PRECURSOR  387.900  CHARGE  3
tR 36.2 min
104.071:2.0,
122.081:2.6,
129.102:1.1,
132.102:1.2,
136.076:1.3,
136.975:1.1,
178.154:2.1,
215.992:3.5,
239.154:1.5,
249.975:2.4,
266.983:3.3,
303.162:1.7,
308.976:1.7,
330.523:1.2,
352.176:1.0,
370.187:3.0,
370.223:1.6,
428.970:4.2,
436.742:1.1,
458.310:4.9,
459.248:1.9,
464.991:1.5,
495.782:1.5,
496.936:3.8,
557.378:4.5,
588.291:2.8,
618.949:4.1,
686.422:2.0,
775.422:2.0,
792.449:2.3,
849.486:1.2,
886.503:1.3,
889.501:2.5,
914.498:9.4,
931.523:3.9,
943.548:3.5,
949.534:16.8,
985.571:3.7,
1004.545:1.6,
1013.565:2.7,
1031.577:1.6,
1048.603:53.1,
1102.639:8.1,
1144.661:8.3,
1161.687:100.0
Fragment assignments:
132.102,y1
458.310,y4
557.378,y5
686.422,y6
849.486,y7
303.162,b4++
775.422,b6
931.523,b7
459.248,b3-NH3
588.291,b4-NH3
914.498,b7-NH3
1013.565,b8-NH3
1161.687,precursor
136.076,imm(Y)
Ranking:
* RRYEVARVL, 0.90
Explained intensity: 49%; Bond coverage: 7 of 8; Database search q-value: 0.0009; Taxon: Homo sapiens; Order taken from the database: none

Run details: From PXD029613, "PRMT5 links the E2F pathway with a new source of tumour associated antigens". Origin (species): Homo sapiens. Experimental condition: strain: HCT116; material: colon cancer cells. Digestion: none; peptides measured without protease treatment. The measurements were made on Orbitrap Fusion Lumos.